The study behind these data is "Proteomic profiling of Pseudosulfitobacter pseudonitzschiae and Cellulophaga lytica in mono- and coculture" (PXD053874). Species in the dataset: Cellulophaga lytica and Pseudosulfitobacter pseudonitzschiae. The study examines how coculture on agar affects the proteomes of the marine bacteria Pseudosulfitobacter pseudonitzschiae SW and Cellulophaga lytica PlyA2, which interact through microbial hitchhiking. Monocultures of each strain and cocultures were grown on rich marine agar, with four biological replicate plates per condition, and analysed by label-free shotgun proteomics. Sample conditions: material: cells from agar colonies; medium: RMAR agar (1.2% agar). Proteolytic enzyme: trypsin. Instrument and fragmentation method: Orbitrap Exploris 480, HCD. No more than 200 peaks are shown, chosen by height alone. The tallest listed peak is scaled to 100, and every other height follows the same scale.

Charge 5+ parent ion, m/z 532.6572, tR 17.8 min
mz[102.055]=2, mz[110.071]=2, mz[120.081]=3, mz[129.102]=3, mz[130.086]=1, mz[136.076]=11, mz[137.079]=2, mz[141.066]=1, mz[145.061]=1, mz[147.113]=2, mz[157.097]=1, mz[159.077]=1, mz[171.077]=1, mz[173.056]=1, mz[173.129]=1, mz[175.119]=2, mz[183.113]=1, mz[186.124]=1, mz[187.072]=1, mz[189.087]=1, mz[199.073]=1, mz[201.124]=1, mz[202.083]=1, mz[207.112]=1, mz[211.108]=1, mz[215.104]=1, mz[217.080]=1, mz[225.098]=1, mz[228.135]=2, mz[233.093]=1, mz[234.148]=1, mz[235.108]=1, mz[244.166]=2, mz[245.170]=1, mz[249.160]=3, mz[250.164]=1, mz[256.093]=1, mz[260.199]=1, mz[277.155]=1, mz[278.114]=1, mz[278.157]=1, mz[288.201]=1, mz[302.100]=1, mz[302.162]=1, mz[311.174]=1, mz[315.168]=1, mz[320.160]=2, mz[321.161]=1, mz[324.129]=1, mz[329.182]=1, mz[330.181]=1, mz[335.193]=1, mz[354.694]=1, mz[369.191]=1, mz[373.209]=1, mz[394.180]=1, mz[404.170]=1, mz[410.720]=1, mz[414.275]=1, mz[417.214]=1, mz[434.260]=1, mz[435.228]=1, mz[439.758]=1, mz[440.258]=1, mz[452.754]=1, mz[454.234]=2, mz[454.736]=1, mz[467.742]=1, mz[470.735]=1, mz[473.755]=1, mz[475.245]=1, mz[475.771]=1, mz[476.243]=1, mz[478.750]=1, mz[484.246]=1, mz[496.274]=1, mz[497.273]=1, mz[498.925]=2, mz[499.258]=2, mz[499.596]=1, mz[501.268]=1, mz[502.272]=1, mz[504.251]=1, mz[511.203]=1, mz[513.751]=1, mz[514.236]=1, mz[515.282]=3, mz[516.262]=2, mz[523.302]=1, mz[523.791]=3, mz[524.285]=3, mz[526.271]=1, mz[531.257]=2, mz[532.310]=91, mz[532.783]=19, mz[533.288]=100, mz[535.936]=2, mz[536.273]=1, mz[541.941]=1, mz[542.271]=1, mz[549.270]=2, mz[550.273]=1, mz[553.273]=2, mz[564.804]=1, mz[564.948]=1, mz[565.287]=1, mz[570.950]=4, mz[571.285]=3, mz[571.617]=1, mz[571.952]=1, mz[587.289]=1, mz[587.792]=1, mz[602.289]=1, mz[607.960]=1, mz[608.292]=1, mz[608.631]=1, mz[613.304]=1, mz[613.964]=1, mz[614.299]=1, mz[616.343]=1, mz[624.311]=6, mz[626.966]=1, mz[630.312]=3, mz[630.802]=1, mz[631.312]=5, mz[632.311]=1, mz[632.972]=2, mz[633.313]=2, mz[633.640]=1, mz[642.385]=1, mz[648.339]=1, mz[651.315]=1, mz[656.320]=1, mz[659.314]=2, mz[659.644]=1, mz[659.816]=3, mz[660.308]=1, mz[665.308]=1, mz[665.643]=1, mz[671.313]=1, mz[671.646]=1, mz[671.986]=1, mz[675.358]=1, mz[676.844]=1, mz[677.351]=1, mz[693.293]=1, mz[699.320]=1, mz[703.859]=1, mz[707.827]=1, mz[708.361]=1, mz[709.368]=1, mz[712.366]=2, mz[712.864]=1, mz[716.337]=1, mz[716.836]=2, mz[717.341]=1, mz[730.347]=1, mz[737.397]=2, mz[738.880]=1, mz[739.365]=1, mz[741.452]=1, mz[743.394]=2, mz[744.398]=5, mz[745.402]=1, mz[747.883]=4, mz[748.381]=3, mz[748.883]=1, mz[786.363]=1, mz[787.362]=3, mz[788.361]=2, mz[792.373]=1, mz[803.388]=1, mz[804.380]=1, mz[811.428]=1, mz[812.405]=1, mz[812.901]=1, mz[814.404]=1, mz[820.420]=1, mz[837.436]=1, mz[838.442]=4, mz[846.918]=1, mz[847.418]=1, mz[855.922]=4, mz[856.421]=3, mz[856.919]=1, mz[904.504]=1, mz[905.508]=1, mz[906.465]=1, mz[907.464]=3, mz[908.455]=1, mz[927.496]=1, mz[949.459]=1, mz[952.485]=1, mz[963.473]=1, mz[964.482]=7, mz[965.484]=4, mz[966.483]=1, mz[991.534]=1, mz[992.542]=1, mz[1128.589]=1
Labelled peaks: 147.113 y1+ +K, 234.148 y2+ +S, 434.260 y4+ +SL, 354.694 y6++ +HH, 904.504 y8+ +PV, 452.754 y8++, 991.534 y9+ +S, 496.274 y9++, 1128.589 y10+ +H, 564.804 y10++, 676.844 y12++ +SH, 712.366 y13++ +A, 475.245 y13+++, 747.883 y14++ +A, 498.925 y14+++, 812.405 y15++ +E, 541.941 y15+++, 855.922 y16++ +S, 570.950 y16+++, 613.964 y17+++ +E, 632.972 y18+++ +G, 671.313 y19+++ +D, 235.108 b2+ +FS, 435.228 b4+ +IS, 549.270 b5+ +N, 648.339 b6+ +V, 129.102 y1-H2O+, 130.086 y1-NH3+, 738.880 y14-H2O++, 739.365 y14-NH3++, 846.918 y16-H2O++, 330.181 b3-H2O+, 417.214 b4-H2O+, 631.312 b6-NH3+, 207.112 a2+, 302.100 internal DGE, 315.168 internal ISN, 102.055 imm. E, 110.071 imm. H, 120.081 imm. F, 499.258 y14+++ 13C, 499.596 y14+++ 13C2, 542.271 y15+++ 13C, 550.273 b5+ 13C, 571.285 y16+++ 13C, 571.617 y16+++ 13C2, 571.952 y16+++ 13C3, 614.299 y17+++ 13C, 632.311 b6-NH3+ 13C, 671.646 y19+++ 13C, 671.986 y19+++ 13C2, 677.351 y12++ 13C, 712.864 y13++ 13C, 748.381 y14++ 13C, 748.883 y14++ 13C2, 812.901 y15++ 13C, 847.418 y16-H2O++ 13C, 856.421 y16++ 13C, 856.919 y16++ 13C2, 905.508 y8+ 13C, 992.542 y9+ 13C
Candidates, best first:
  FSISNVDGESEAASHHSPVHHSLSK, 99%
Modifications: none
Chemical formula: C113H171N35O40
Calculated monoisotopic mass: 2658.2423 Da
Intensity explained: 18%
Bond coverage: 18 of 24
Protein's organism: Cellulophaga lytica
Order not shown by the fragments: F1-S2, I3-S4, S14-H15, P18-V19, S22-L23
Likely interfering peptide: VGYLEQEPK (2+, m/z 531.78): 157.097 b2+, 244.166 y2+, 320.160 b3+, 373.209 y3+, 501.268 y4+, 630.312 y5+, 743.394 y6+, 906.465 y7+